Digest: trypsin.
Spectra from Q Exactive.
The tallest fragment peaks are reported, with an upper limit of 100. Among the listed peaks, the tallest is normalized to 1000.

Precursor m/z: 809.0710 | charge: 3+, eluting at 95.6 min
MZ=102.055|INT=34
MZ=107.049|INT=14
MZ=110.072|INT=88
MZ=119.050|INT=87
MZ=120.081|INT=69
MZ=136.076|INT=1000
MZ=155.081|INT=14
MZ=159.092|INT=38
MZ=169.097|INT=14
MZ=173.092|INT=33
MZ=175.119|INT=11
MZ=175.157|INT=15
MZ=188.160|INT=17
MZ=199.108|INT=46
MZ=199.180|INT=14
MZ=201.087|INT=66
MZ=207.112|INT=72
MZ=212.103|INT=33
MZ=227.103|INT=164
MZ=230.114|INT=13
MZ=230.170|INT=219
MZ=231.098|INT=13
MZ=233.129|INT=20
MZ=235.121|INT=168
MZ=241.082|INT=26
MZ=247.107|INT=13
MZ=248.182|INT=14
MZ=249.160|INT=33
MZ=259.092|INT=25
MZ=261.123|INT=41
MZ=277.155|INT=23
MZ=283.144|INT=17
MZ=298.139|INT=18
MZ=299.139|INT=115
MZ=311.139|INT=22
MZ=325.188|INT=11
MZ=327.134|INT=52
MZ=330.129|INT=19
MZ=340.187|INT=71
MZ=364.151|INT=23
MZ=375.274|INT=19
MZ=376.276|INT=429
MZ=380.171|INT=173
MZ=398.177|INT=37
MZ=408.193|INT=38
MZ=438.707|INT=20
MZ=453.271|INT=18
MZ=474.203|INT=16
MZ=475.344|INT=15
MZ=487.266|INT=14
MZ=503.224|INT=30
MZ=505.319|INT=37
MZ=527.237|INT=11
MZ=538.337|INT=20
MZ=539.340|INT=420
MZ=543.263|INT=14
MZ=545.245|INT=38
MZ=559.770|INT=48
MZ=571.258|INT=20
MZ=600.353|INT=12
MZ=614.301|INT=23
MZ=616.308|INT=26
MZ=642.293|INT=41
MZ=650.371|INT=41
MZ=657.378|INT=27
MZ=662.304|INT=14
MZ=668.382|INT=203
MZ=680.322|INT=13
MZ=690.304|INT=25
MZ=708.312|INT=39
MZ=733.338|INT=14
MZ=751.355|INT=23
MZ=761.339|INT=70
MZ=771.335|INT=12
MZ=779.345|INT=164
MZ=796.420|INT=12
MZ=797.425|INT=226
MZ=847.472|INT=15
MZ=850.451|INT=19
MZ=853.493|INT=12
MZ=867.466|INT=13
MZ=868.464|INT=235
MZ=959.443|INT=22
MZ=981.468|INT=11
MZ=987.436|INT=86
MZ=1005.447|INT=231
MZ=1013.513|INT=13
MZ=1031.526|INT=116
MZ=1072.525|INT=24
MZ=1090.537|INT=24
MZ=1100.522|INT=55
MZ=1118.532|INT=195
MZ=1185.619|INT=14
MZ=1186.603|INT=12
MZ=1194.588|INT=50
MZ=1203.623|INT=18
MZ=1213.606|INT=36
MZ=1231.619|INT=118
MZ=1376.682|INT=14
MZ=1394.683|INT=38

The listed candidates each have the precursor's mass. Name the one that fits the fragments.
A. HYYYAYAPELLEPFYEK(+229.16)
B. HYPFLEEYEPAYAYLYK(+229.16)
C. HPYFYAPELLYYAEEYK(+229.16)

Best fit: C
Count the b and y ions that match: 3 for A, 4 for B and 19 for C.

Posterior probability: 99%
Ion assignments:
Y immonium	136.076
y1	376.276
y2	539.340
y5	868.464
b8	1005.447
y4	797.425
cleaved tag	230.170
y3	668.382
b9	1118.532
b3-18	380.171
b2	235.121
b6	779.345
int PE	227.103
b10	1231.619
y6	1031.526
int YY-28	299.139
H immonium	110.072
b8-18	987.436
int PEL	340.187
b6-18	761.339
F immonium	120.081
int AE	201.087
b9-18	1100.522
int YY	327.134
y7	1194.588
b9^2	559.770
int PE-28	199.108
int PY	261.123
int PYFYA	642.293
y3-18	650.371
b5	708.312
b11	1394.683
int PYF	408.193
b4	545.245
b10-18	1213.606
E immonium	102.055
int AE-28	173.092
int LY-28	249.160
b8^2	503.224
int EE-18	241.082
b10^2	616.308
int EE	259.092
b5-18	690.304
a9	1090.537
int YAE	364.151
int LY	277.155
a6	751.355
int YF	311.139
int PY-28	233.129
int PYFY	571.258
b7^2	438.707
int AEE	330.129
y5-18	850.451
a10	1203.623
int APE	298.139
int PELL	453.271
int YF-28	283.144
int YFY	474.203
int AP	169.097
b11-18	1376.682
a5	680.322
y6-18	1013.513
int EE-28	231.098
b4-18	527.237